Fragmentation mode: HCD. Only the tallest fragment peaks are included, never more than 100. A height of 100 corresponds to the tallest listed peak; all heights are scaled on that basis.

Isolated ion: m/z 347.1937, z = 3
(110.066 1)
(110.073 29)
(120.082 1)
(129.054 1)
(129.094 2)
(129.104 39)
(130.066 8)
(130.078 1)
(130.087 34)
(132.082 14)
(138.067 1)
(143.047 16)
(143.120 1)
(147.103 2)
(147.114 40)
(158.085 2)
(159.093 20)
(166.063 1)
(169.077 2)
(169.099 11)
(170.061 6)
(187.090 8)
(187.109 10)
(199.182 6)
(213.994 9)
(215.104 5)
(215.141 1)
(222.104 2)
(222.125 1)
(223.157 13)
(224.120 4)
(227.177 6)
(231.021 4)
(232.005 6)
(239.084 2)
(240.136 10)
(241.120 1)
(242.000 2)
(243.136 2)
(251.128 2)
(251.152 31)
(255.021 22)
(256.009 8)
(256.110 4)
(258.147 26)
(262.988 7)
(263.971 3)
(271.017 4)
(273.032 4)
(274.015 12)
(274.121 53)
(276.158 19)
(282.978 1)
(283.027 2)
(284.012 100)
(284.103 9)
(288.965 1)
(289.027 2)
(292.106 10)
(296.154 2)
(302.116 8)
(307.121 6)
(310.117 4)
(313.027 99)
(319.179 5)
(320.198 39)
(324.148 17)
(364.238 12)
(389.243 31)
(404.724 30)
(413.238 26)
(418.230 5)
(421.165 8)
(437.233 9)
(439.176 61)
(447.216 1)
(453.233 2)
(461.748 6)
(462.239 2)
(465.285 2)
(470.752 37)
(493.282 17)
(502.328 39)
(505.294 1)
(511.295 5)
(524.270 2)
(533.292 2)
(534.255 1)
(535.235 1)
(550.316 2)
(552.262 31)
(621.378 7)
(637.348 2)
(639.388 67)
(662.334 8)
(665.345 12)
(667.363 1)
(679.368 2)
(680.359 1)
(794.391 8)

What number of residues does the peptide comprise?
Residue count: 8.

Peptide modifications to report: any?
No modification to report.

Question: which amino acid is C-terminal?
Lysine [K].

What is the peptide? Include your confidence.
VDWHLLEK (99%)

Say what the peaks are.
mz,ion
147.114,y1
276.158,y2
389.243,y3
502.328,y4
639.388,y5
320.198,y5^2
413.238,y6^2
470.752,y7^2
215.104,b2
129.104,y1-H2O
130.087,y1-NH3
258.147,y2-H2O
621.378,y5-H2O
404.724,y6-NH3^2
461.748,y7-H2O^2
462.239,y7-NH3^2
187.109,a2
364.238,internal HLL
437.233,internal WHL
439.176,internal DWH
493.282,internal HLLE
550.316,internal WHLL
552.262,internal DWHL
110.073,Imm-H
159.093,Imm-W

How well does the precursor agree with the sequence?
Theory gives m/z 347.1906; the error is then +9.1 ppm.

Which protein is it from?
Zinc finger and BTB domain-containing protein 39 (ZBTB39, O15060), residues 518 to 525.

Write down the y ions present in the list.
y1, y2, y3, y4, y5, y6 and y7.

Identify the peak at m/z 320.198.
The peak at m/z 320.198 comes from y5^2, that is, the last 5 residues (HLLEK), charge 2+.